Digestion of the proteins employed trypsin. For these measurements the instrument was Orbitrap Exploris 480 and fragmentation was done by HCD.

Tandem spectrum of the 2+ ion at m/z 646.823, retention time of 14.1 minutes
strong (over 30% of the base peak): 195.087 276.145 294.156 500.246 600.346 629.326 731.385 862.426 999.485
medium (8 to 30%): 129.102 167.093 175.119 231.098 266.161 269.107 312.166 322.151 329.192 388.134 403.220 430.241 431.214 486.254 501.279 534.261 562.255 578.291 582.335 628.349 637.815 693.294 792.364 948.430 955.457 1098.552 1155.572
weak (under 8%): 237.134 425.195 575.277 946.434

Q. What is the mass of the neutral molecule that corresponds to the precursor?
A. 1291.631 Da, i.e. (m/z − 1.00728) × 2.

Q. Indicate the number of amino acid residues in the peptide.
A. It contains 12 residues.

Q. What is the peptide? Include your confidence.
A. HGVHMMVATPGR
P(correct): 0.99

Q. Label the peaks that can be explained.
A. 167.093 [a2] | 175.119 [y1] | 195.087 [b2] | 237.134 [int(VH)] | 266.161 [a3] | 269.107 [int(HM)] | 276.145 [b3-H2O] | 294.156 [b3] | 312.166 [y3-NH3] | 329.192 [y3] | 403.220 [a4] | 425.195 [int(GVHM)] | 430.241 [y4] | 431.214 [b4] | 500.246 [y9 2+] | 501.279 [y5] | 534.261 [a5] | 562.255 [b5] | 578.291 [y11 2+] | 582.335 [y6-H2O] | 600.346 [y6] | 637.815 [prec-H2O 2+] | 693.294 [b6] | 731.385 [y7] | 792.364 [b7] | 862.426 [y8] | 946.434 [b9-H2O] | 999.485 [y9] | 1098.552 [y10] | 1155.572 [y11]